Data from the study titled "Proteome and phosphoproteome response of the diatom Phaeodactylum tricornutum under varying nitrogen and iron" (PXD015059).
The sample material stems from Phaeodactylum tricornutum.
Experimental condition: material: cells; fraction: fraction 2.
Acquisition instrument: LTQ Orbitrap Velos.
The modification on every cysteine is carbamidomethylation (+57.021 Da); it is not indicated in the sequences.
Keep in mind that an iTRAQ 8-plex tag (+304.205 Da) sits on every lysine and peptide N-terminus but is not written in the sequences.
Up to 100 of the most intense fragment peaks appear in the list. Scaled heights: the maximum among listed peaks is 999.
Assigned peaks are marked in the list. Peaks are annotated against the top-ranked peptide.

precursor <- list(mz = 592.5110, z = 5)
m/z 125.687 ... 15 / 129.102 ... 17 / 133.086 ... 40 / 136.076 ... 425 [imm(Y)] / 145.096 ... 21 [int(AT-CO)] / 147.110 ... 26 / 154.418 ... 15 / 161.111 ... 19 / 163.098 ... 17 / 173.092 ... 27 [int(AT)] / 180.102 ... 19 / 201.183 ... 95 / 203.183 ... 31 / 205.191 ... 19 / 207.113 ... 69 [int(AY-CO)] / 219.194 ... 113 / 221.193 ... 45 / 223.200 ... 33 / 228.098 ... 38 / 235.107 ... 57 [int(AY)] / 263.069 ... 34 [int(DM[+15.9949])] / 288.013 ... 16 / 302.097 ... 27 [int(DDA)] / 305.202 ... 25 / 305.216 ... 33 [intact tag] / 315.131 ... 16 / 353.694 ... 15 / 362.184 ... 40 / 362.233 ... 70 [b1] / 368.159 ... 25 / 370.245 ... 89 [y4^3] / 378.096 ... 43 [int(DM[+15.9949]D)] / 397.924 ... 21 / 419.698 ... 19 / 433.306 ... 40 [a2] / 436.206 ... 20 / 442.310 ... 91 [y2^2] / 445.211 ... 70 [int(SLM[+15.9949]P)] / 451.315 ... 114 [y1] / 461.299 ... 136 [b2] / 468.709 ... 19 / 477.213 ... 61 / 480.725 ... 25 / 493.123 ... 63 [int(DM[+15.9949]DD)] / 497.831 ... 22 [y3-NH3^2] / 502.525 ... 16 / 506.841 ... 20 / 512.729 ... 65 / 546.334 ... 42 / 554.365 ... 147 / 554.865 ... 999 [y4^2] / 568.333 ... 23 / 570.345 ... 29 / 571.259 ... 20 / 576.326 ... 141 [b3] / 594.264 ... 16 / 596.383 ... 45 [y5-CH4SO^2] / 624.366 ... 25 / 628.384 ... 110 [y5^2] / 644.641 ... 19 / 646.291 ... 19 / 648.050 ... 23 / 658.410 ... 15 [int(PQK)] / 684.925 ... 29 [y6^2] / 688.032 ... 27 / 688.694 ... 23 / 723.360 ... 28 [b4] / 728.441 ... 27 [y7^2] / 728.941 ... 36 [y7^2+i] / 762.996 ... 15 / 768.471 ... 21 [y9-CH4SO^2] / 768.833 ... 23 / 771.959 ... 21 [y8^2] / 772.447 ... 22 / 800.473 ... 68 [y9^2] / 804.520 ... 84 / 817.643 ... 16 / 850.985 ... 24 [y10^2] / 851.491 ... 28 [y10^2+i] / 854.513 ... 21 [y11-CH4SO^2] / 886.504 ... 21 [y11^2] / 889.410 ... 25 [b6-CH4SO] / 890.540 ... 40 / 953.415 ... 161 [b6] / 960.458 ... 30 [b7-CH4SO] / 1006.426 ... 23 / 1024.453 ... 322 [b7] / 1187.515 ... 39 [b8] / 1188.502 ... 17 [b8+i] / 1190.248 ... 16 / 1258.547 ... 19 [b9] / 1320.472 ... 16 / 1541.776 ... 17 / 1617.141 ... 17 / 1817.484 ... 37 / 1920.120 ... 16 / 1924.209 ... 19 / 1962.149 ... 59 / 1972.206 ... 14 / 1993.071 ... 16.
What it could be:
#1 GVDM[+15.9949]DDAYATGSSLM[+15.9949]PQKK: 99%
Monoisotopic mass: 2957.5242 Da; Error: -1.9 ppm; Explained intensity: 67%; Cleavages seen: 16 of 18; Observed mass: 2957.519 Da; Order not fixed by the main ion series: P16-Q17